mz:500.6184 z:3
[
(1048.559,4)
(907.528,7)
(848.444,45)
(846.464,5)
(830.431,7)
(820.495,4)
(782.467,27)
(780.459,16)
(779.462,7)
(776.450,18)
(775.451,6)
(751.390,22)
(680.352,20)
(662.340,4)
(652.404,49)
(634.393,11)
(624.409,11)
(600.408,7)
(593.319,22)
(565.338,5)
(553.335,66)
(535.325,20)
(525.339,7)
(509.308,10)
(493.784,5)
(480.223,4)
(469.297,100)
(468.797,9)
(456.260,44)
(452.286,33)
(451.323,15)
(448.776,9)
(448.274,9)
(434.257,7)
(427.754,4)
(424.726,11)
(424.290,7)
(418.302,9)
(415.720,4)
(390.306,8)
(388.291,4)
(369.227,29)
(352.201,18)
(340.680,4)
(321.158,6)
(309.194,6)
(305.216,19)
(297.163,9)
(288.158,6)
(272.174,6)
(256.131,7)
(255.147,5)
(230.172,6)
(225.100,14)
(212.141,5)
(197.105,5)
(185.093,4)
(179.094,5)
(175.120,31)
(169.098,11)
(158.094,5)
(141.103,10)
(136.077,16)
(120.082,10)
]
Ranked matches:
#1 (+304.21)-FTVPASHSPPR (99%)
PTMs: a TMTpro tag on the N-terminus; Formula: C62[13C]7H107N17[15N]2O18; Precursor mass error: +7.8 ppm; Backbone bonds with an ion: 10 of 10; Neutral mass: 1498.833 Da; Order taken from the database: none
Peak identities: {"120.082": "immonium F", "141.103": "internal-PA-CO", "158.094": "y1-NH3", "169.098": "internal-PA", "175.120": "y1", "185.093": "internal-SP", "197.105": "internal-SH-CO", "225.100": "internal-SH", "255.147": "y2-NH3", "256.131": "internal-PAS", "272.174": "y2", "288.158": "y5-H2O(2+)", "297.163": "y5(2+)", "305.216": "cleaved tag", "340.680": "y6(2+)", "352.201": "y3-NH3", "369.227": "y3", "415.720": "y8-H2O(2+)", "424.290": "a1", "424.726": "y8(2+)", "452.286": "b1", "456.260": "y4", "480.223": "internal-PASHS", "525.339": "a2", "535.325": "b2-H2O", "553.335": "b2", "593.319": "y5", "624.409": "a3", "634.393": "b3-H2O", "652.404": "b3", "662.340": "y6-H2O", "680.352": "y6", "751.390": "y7", "820.495": "b5", "830.431": "y8-H2O", "848.444": "y8", "907.528": "b6", "1048.559": "y10"}

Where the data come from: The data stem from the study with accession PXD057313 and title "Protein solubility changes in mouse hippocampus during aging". The sample was sourced from Mus musculus. Peptides were generated by digestion with trypsin. Acquisition: HCD on Orbitrap Exploris 480.